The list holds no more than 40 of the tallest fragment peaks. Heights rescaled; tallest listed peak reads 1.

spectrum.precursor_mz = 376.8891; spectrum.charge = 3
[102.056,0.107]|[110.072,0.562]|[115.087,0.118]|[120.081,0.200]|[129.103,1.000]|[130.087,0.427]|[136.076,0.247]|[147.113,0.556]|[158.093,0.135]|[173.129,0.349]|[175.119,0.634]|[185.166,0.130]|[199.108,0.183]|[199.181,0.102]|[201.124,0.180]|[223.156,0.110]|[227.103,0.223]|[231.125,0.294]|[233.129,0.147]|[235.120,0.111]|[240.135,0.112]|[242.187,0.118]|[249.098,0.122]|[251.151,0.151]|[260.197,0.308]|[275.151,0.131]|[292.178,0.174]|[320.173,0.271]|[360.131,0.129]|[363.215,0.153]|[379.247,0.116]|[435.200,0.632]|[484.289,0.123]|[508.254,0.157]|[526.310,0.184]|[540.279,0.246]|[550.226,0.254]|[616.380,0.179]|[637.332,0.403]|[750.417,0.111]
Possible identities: {"IKHLPYTTR": "99%"}
Modified residues: none; Elemental formula: C52H85N15O13; Theoretical neutral mass: 1127.6451 Da; Error: +0.3 ppm; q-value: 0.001; Source protein: Transmembrane protein 177 (TMEM177, Q53S58); Observed mass: 1127.645 Da; Residues the ladder does not order: I1-K2, Y6-T8
Fragment ions:
[102.056,0.107] [?]|[110.072,0.562] [immonium H]|[115.087,0.118] [?]|[120.081,0.200] [?]|[129.103,1.000] [?]|[130.087,0.427] [?]|[136.076,0.247] [immonium Y]|[147.113,0.556] [?]|[158.093,0.135] [y1-NH3+]|[173.129,0.349] [?]|[175.119,0.634] [y1+]|[185.166,0.130] [?]|[199.108,0.183] [?]|[199.181,0.102] [?]|[201.124,0.180] [?]|[223.156,0.110] [?]|[227.103,0.223] [?]|[231.125,0.294] [?]|[233.129,0.147] [?]|[235.120,0.111] [?]|[240.135,0.112] [?]|[242.187,0.118] [b2+]|[249.098,0.122] [?]|[251.151,0.151] [?]|[260.197,0.308] [?]|[275.151,0.131] [?]|[292.178,0.174] [?]|[320.173,0.271] [?]|[360.131,0.129] [?]|[363.215,0.153] [?]|[379.247,0.116] [b3+]|[435.200,0.632] [?]|[484.289,0.123] [?]|[508.254,0.157] [?]|[526.310,0.184] [?]|[540.279,0.246] [y4+]|[550.226,0.254] [?]|[616.380,0.179] [?]|[637.332,0.403] [y5+]|[750.417,0.111] [y6+]

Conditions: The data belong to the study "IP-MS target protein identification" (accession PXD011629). Sample conditions: material: SDS-PAGE gel band of immunoprecipitate; treatment: immunoprecipitation with monoclonal antibody; extract: antibody pull-down, in-gel digest. Digest: trypsin. Fragmentation | HCD.